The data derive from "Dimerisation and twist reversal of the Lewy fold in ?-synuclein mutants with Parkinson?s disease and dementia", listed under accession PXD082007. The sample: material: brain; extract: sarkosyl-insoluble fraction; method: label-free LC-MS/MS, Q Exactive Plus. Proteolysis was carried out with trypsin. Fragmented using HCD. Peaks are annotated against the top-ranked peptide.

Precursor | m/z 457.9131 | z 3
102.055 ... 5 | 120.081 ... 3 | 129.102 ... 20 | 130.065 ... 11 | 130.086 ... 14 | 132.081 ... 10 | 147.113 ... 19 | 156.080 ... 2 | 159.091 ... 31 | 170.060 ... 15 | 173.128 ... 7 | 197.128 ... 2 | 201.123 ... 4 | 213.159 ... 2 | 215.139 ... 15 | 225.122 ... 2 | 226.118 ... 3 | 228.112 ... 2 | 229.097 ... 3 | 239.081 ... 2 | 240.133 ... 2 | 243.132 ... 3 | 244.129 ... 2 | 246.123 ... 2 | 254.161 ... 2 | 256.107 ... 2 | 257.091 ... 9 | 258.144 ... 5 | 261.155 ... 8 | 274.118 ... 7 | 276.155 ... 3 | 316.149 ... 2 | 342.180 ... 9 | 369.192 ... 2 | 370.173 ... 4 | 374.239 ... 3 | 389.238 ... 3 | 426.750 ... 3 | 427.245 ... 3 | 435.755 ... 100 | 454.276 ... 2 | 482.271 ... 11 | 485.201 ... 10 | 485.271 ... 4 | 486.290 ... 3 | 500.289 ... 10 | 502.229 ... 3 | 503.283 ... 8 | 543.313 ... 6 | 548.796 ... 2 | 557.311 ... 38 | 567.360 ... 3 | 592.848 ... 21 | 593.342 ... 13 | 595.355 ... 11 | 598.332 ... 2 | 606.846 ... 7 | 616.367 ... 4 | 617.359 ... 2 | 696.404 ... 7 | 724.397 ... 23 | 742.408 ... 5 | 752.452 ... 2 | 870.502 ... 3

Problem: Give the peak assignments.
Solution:
mz,ion
102.055,imm. E
129.102,y(1)-18
130.086,y(1)-17
147.113,y(1)
159.091,imm. W
246.123,a(2)
256.107,b(2)-18
258.144,y(2)-18
274.118,b(2)
276.155,y(2)
316.149,int. SLD
369.192,b(3)-18
389.238,y(3)
426.750,y(7)-18^2+
427.245,y(7)-17^2+
435.755,y(7)^2+
482.271,int. LDPR
502.229,b(4)
548.796,b(9)^2+
595.355,int. PRVEL
724.397,int. PRVELE
870.502,y(7)

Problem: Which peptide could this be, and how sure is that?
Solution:
1. WSLDPRVELEK: very strong

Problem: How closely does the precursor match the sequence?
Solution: With a calculated m/z of 457.9137, the error comes to -1.4 ppm.